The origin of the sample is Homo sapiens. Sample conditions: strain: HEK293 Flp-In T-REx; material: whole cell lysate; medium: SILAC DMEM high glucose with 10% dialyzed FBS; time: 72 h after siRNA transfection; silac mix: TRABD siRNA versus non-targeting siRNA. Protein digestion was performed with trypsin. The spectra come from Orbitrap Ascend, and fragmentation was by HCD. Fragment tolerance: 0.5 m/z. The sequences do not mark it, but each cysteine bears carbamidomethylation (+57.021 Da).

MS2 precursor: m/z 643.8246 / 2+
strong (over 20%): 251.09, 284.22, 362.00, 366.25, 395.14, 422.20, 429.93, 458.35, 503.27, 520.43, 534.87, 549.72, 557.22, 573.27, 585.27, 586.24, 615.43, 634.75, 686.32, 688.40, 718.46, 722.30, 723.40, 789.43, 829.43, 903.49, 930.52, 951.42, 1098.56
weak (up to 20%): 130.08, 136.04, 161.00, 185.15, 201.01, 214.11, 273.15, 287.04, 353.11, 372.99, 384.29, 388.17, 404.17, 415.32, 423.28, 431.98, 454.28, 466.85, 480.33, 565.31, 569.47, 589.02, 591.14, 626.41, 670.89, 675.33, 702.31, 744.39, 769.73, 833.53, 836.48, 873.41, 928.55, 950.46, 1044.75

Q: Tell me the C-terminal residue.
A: That is arginine (R).

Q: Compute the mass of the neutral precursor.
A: Taking the proton mass 1.00728 off the m/z and then multiplying by 2 gives 1285.635 Da.

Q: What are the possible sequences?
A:
#1 LDQPFIDCIR[Label:13C(6)15N(4)]: 0.99

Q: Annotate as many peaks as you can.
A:
185.15 → y1
454.28 → b4
458.35 → y3
573.27 → y4
634.75 → parent-H2O^2
686.32 → y5
829.43 → b7
833.53 → y6
930.52 → y7